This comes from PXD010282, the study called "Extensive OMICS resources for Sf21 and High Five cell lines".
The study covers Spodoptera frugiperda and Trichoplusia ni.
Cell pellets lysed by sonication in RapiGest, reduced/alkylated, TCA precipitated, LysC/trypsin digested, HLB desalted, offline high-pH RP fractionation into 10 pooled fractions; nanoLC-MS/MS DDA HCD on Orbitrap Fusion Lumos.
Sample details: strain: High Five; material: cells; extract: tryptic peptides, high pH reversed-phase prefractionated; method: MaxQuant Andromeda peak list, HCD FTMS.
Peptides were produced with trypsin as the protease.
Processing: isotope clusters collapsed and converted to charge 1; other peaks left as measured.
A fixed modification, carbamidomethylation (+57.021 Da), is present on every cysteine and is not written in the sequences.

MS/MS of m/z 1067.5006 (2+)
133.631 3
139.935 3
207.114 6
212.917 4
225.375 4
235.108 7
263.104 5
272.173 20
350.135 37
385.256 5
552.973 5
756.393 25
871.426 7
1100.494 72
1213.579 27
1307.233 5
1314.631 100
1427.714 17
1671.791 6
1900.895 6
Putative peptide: SFDLDELTINDDNQELPR [99%]
Modified residues: none
Calculated monoisotopic mass: 2132.9862 Da
Precursor error: +0.2 ppm
Intensity explained: 92%
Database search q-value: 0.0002
Neutral mass: 2132.987 Da
Residues whose order the peaks leave open: S1-F2, D5-E6, N10-D11, N13-E15, P17-R18
Fragment matches:
| m/z | ion |
|---|---|
| 1314.63 | y11 |
| 1100.49 | y9 |
| 350.14 | b3 |
| 1213.58 | y10 |
| 756.39 | y6 |
| 272.17 | y2 |
| 1427.71 | y12 |
| 235.11 | b2 |
| 871.43 | y7 |
| 207.11 | a2 |
| 1671.79 | y14 |
| 263.10 | FD internal |
| 385.26 | y3 |